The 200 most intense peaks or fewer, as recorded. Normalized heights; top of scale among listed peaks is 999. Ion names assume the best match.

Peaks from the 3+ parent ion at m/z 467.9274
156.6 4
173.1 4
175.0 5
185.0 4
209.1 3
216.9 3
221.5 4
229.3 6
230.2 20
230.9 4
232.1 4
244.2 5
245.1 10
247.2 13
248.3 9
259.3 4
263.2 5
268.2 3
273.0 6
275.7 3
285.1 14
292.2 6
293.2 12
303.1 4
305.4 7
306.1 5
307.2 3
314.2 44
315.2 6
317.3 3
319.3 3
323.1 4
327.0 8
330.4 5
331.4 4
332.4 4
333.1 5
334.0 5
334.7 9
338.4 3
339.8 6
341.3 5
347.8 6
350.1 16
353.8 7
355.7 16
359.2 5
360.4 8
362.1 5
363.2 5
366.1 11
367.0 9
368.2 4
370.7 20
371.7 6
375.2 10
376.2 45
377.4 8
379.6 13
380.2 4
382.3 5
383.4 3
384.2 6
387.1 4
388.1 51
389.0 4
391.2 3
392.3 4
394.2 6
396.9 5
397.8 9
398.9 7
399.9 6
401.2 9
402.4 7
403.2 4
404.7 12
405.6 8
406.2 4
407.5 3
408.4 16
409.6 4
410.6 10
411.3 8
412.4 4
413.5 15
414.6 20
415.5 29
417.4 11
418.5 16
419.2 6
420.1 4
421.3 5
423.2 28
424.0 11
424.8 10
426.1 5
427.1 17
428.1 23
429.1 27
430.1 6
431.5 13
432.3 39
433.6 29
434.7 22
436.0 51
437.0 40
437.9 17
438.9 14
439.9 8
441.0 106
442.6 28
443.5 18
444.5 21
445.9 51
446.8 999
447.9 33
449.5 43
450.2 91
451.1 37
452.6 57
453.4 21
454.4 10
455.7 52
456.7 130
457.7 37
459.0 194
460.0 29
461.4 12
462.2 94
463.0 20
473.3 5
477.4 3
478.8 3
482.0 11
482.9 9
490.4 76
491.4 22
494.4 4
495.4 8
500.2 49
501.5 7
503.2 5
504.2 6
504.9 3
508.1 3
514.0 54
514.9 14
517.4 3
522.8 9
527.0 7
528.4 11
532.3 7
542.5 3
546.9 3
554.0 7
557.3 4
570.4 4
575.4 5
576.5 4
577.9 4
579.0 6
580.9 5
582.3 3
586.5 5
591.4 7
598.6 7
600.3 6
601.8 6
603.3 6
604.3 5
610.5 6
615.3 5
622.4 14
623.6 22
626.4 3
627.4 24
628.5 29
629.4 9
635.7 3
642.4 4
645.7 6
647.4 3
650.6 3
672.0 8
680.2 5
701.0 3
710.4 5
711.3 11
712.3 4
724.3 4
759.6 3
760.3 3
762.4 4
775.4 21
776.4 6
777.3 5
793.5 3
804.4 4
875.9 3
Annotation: 376.2 = y1 +K(+229.16); 490.4 = y2 +N; 627.4 = y3 +H; 500.2 = b3 +(+229.16)-QAA; 628.5 = b4 +Q; 775.4 = b5 +M(+15.99); 456.7 = b6++ +H; 462.2 = precursor-H2O+++; 377.4 = y1 iso1; 491.4 = y2 iso1; 629.4 = b4 iso1; 776.4 = b5 iso1
Assignment: (+229.16)-QAAQM(+15.99)HNK(+229.16) (near certain, 99%)
Mods: a TMT 6/10/11-plex tag on the N-terminus, oxidation on M5 and a TMT 6/10/11-plex tag on K8
Molecular formula: C53[13C]8H102N16[15N]2O17S
Theoretical neutral mass: 1400.7600 Da
Precursor error: +0.3 ppm
Intensity explained: 13%
Protein: Protein furry homolog-like (FRYL, O94915)
Position in protein: 650-657
Residues whose order the peaks leave open: Q1-A3

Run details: This one is from Homo sapiens. The proteins were cleaved with trypsin. Fragmentation by CID; spectra measured on Orbitrap Fusion. Low-resolution MS/MS; allow 0.5 m/z on fragment masses.